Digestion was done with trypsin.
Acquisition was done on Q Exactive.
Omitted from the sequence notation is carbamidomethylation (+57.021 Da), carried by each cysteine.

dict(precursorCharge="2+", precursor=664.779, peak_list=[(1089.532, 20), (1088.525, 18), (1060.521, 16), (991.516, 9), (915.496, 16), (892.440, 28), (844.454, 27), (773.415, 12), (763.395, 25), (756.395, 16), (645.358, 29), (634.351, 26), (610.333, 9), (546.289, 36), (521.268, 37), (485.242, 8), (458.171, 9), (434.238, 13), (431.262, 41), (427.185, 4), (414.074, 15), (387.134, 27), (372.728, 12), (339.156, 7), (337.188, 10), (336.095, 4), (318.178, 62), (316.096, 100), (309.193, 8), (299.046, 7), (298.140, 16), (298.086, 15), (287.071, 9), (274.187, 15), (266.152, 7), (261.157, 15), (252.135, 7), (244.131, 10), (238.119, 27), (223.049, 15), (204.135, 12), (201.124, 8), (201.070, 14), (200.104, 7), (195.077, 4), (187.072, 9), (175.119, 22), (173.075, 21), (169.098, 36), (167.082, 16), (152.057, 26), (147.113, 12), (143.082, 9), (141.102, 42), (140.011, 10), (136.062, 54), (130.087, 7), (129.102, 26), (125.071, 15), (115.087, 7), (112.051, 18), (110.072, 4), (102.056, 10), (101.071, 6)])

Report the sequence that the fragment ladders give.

The precursor ion at m/z 664.779 carries charge 2+, so its neutral mass is 1327.543 Da.

Starting from water plus a proton (19.018), the y series reads from the C-terminus:
y1 147.113: +128.095 = K
y2 204.135: +57.022 = G
y3 261.157: +57.022 = G
y4 318.178: +57.021 = G
y5 431.262: +113.084 = L/I
y6 546.289: +115.027 = D
y7 645.358: +99.069 = V
y8 773.415: +128.057 = Q
y9 844.454: +71.039 = A
y10 915.496: +71.042 = A
What is left from the last y ion to MH+: 413.05 = unidentified residues

Reading from the N-terminal end, the b series starts at a proton (1.007):
b 299.046: +298.039 = unidentified residues
b 414.074: +115.028 = D

Together the steps give <298.039>DAAQVDLGGGK, with each open stretch written as its mass. Mass does not tell L from I, so L stands for either.

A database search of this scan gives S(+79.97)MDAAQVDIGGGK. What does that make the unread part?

298.039 Da is S(+79.97)M, whose residues add up to 298.039.
Whole peptide: calculated 1327.548 Da, measured 1327.543.

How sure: confident, 99%
Fragment matches:
| m/z | ion |
|---|---|
| 147.113 | y1 |
| 204.135 | y2 |
| 261.157 | y3 |
| 318.178 | y4 |
| 431.262 | y5 |
| 546.289 | y6 |
| 645.358 | y7 |
| 773.415 | y8 |
| 844.454 | y9 |
| 915.496 | y10 |
| 299.046 | b2 |
| 414.074 | b3 |
| 129.102 | y1-18 |
| 130.087 | y1-17 |
| 244.131 | y3-17 |
| 756.395 | y8-17 |
| 201.070 | b2-98 |
| 316.096 | b3-98 |
| 387.134 | b4-98 |
| 458.171 | b5-98 |
| 140.011 | a1 |
| 115.087 | internal-AA-28 |
| 143.082 | internal-AA |
| 187.072 | internal-DA |
| 200.104 | internal-AQ |
| 101.071 | Imm-Q |